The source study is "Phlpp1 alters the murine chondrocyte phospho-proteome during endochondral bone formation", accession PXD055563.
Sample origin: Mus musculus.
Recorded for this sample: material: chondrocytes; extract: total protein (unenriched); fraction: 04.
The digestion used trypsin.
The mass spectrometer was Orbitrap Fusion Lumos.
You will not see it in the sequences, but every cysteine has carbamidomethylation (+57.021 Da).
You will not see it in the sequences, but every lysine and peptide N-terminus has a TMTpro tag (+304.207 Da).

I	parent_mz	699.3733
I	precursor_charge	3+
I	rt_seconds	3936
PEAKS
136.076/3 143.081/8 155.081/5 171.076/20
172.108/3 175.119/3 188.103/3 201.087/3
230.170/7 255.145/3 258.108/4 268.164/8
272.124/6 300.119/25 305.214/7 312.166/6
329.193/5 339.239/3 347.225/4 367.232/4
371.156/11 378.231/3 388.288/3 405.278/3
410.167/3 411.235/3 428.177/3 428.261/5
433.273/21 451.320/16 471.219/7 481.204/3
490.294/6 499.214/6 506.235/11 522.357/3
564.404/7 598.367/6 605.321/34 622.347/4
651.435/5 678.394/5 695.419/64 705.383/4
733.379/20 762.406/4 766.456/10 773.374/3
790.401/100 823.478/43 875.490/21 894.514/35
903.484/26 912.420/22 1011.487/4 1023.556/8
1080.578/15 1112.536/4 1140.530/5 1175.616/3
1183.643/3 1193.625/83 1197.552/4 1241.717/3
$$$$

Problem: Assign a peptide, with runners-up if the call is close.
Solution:
- QGDQGIP[Oxidation]GEAGAPGLVGPR: 90%

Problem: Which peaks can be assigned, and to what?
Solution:
175.119 → y1
329.193 → y3
428.261 → y4
598.367 → y6
695.419 → y7
766.456 → y8
823.478 → y9
894.514 → y10
1023.556 → y11
1080.578 → y12
1193.625 → y13
433.273 → b1
490.294 → b2
605.321 → b3
733.379 → b4
790.401 → b5
903.484 → b6
255.145 → y2-NH3
312.166 → y3-NH3
411.235 → y4-NH3
678.394 → y7-NH3
1175.616 → y13-H2O
773.374 → b5-NH3
405.278 → a1
705.383 → a4
762.406 → a5
875.490 → a6
143.081 → P[Oxidation]G-CO internal
155.081 → PG internal
171.076 → P[Oxidation]G internal
201.087 → EA internal
258.108 → GEA internal
268.164 → PGL internal
300.119 → P[Oxidation]GE internal
367.232 → PGLV internal
371.156 → P[Oxidation]GEA internal
428.177 → P[Oxidation]GEAG internal
499.214 → P[Oxidation]GEAGA internal
305.214 → cleaved tag

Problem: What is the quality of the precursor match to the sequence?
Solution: The calculated m/z is 699.3734, so the error is -0.1 ppm.

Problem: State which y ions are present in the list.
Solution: y1, y3, y4, y6, y7, y8, y9, y10, y11, y12 and y13.

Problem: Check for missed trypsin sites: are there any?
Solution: The peptide contains none.

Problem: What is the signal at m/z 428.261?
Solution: What appears at m/z 428.261 is y4, namely the last 4 residues (VGPR), charge 1+.